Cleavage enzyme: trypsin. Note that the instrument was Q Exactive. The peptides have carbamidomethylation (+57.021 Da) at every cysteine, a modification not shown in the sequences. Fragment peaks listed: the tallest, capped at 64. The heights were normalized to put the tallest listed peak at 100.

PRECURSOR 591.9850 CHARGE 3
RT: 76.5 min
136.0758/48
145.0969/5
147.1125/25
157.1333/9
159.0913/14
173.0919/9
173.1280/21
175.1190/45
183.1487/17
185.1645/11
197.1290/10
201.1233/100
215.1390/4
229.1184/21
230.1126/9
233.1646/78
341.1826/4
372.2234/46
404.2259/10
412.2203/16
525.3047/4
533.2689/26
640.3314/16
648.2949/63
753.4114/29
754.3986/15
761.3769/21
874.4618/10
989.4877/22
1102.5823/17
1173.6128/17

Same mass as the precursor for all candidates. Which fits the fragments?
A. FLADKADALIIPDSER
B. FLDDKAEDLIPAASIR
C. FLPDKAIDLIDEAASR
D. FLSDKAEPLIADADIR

The answer is C, FLPDKAIDLIDEAASR. Matched b and y fragment ions: 2 for A, 1 for B, 9 for C and 1 for D.

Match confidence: 0.99
Fragment annotation: 201.1233 internal-ID-CO, 233.1646 a2, 648.2949 y6, 175.1190 y1, 533.2689 y5, 989.4877 y9, 761.3769 y7, 229.1184 internal-ID, 1102.5823 y10, 1173.6128 y11, 412.2203 internal-PDKA, 640.3314 internal-PDKAID, 874.4618 y8, 404.2259 y4, 230.1126 internal-AAS, 341.1826 internal-PDK, 525.3047 internal-PDKAI